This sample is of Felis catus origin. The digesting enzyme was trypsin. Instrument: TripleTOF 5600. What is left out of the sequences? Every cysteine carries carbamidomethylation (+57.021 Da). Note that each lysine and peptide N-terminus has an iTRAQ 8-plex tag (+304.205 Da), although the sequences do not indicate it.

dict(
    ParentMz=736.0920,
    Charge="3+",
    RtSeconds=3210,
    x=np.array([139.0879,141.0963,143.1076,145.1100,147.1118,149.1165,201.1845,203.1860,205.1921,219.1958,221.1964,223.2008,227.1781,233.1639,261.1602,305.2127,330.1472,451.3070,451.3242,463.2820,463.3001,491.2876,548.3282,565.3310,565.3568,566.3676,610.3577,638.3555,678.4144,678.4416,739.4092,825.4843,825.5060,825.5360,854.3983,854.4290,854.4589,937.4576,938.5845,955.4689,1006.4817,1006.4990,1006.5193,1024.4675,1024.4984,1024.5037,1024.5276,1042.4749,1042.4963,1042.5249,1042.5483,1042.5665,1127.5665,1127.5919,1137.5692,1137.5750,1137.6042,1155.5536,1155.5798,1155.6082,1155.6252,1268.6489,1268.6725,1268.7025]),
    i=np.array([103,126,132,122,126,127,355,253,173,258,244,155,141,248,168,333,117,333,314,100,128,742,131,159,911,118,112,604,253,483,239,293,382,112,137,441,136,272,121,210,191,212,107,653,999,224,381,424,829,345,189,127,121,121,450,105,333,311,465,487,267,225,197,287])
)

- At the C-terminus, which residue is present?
  It is lysine (K).

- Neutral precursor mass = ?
  The expression (m/z − 1.00728) × 3 evaluates to 2205.254 Da.

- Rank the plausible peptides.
  WFTDTSIILFLNK, probability 99%

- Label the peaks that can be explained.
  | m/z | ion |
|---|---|
| 451.3070 | y1 |
| 565.3568 | y2 |
| 678.4416 | y3 |
| 825.5060 | y4 |
| 938.5845 | y5 |
| 491.2876 | b1 |
| 638.3555 | b2 |
| 739.4092 | b3 |
| 854.4290 | b4 |
| 955.4689 | b5 |
| 1042.4963 | b6 |
| 1155.5798 | b7 |
| 1268.6725 | b8 |
| 548.3282 | y2-NH3 |
| 937.4576 | b5-H2O |
| 1024.5037 | b6-H2O |
| 1137.5750 | b7-H2O |
| 463.3001 | a1 |
| 610.3577 | a2 |
| 1127.5919 | a7 |
| 305.2127 | whole tag |

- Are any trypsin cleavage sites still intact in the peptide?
  None.

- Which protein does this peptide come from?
  Guanine nucleotide-binding protein G(i) subunit alpha-2 (GNAI2, A0ABI8ARD0), residues 340 to 352; it is shared, with other genes numbering 3.

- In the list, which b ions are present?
  b1, b2, b3, b4, b5, b6, b7 and b8.